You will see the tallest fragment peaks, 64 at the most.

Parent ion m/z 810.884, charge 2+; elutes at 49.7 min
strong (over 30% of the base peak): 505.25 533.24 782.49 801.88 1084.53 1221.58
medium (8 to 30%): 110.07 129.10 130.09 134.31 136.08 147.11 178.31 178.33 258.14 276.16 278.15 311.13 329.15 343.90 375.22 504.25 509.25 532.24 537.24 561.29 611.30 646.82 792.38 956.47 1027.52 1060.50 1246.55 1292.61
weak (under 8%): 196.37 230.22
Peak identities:
mz,ion
147.11,y1
276.16,y2
375.22,y3
561.29,y5
956.47,y8
1027.52,y9
1084.53,y10
1221.58,y11
611.30,y11++
1292.61,y12
646.82,y12++
329.15,b3
537.24,b5
1060.50,b10
1246.55,b12
129.10,y1-H2O
130.09,y1-NH3
258.14,y2-H2O
505.25,y9-H2O++
311.13,b3-H2O
509.25,a5
801.88,precursor-H2O++
110.07,immonium H
Best candidate: EAQAHGATFFGEVEK (secure)
Monoisotopic mass: 1619.7580 Da; Termini: one end was not made by the enzyme

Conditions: The study covers Yarrowia lipolytica and Rhodotorula toruloides. Sample details: strain: IFO0880; material: cells; method: label-free data-dependent acquisition, Orbitrap Fusion Lumos. Peptides were produced with trypsin as the protease. Fragmentation was done with HCD.